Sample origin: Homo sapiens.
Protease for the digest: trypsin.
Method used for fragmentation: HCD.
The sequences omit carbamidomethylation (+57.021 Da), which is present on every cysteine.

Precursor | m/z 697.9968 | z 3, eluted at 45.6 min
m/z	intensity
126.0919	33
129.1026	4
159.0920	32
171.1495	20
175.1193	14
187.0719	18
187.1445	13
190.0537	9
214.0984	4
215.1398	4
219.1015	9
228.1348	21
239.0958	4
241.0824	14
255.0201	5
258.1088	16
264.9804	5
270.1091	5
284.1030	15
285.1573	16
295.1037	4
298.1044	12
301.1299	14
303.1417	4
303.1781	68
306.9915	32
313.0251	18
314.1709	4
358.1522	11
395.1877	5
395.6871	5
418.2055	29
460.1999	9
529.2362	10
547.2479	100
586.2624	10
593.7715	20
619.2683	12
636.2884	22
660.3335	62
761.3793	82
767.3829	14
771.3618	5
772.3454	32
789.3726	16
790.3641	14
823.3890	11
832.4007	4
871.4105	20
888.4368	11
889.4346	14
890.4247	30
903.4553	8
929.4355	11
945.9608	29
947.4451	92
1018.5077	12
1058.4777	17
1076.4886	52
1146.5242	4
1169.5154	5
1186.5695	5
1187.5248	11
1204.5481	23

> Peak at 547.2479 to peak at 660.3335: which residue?
The residue matching the gap of 113.0856 is leucine or isoleucine (L/I), residue mass 113.0841.

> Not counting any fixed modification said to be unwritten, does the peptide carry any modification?
The answer is yes: acetylation on K7.

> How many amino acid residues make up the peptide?
Its length is 19 residues.

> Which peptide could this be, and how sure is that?
  WNGFGGK(ac)VQEGETIEDGAR | 99%

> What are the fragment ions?
y5 (547.2479) | y9 (947.4451) | y7 (761.3793) | y3 (303.1781) | y6 (660.3335) | y10 (1076.4886) | Imm-K(ac)-NH3 (126.0919) | b7-NH3 (772.3454) | Imm-W (159.0920) | y8 (890.4247) | y4 (418.2055) | y11 (1204.5481) | internal GK(ac) (228.1348) | b8-NH3 (871.4105) | y11-H2O++ (593.7715) | internal EG (187.0719) | y10-H2O (1058.4777) | b7 (789.3726) | internal QE (258.1088) | internal GGK(ac) (285.1573) | b2-NH3 (284.1030) | y1 (175.1193) | b2 (301.1299) | internal TI-CO (187.1445) | b6 (619.2683) | b3 (358.1522) | b8 (888.4368) | y9-H2O (929.4355) | y11-NH3 (1187.5248) | y5-H2O (529.2362) | b7-H2O (771.3618) | b7++ (395.1877) | internal TI (215.1398)